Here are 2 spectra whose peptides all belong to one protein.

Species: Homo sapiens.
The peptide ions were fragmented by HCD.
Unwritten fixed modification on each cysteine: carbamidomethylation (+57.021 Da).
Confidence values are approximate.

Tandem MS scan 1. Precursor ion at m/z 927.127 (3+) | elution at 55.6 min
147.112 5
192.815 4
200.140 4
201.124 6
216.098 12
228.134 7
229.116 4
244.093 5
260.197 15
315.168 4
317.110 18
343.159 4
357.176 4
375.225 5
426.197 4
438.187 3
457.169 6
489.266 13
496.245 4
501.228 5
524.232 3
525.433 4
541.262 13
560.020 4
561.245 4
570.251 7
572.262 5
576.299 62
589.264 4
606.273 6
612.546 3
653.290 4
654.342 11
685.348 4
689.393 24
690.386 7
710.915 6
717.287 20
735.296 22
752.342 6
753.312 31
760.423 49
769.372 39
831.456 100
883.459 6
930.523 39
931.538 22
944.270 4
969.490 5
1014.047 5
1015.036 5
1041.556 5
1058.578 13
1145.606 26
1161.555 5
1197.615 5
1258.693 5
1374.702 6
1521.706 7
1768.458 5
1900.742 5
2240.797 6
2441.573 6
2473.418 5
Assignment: SSSSGSLM[+15.9949]PSLENLDLSQVAAISNDLK
Match probability: 0.99
Could also be: none in contention
Identified fragments:
147.11  y1
200.14  int. NL-CO
201.12  int. SL
216.10  int. SQ
228.13  int. NL
229.12  int. LD
244.09  b3-H2O
260.20  y2
315.17  int. SQV
317.11  int. SND
343.16  int. NLD
357.18  int. LEN
375.23  y3
489.27  y4
541.26  int. PSLEN
576.30  y5
606.27  b7
654.34  int. PSLENL
689.39  y6
735.30  b8-H2O
753.31  b8
760.42  y7
831.46  y8
930.52  y9
1014.05  y19²⁺
1041.56  y10-NH3
1058.58  y10
1145.61  y11
1258.69  y12

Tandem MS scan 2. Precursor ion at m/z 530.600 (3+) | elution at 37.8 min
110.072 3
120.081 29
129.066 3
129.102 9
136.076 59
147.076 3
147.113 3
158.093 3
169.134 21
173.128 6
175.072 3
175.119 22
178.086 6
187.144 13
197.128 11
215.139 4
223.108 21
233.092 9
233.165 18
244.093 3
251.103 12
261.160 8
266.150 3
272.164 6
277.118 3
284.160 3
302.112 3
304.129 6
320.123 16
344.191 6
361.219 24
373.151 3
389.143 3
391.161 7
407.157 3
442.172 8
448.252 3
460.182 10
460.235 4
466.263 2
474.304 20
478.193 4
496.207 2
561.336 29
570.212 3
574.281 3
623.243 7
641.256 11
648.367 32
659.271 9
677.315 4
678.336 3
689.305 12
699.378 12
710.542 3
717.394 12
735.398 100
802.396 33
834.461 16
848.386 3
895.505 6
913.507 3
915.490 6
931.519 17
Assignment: YSSYSAPVSSSLSVR
Match probability: 0.99
Could also be: none in contention
Identified fragments:
136.08  Imm-Y
147.08  int. SS-CO
158.09  y1-NH3
169.13  int. PV-CO
175.07  int. SS
175.12  y1
197.13  int. PV
223.11  a2
233.09  b2-H2O
251.10  b2
266.15  int. PVS-H2O
272.16  y5-H2O²⁺
284.16  int. PVS
320.12  b3-H2O
344.19  y3-NH3
361.22  y3
466.26  y9²⁺
474.30  y4
561.34  y5
641.26  b6-H2O
648.37  y6
659.27  b6
717.39  y7-H2O
735.40  y7
834.46  y8
913.51  y9-H2O
931.52  y9

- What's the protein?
  Neurofilament light polypeptide (NEFL, P07196).

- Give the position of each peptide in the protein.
  YSSYSAPVSSSLSVR (40-54), SSSSGSLMPSLENLDLSQVAAISNDLK (58-84).

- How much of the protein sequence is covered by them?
  8% of the protein: 42 of 543 residues.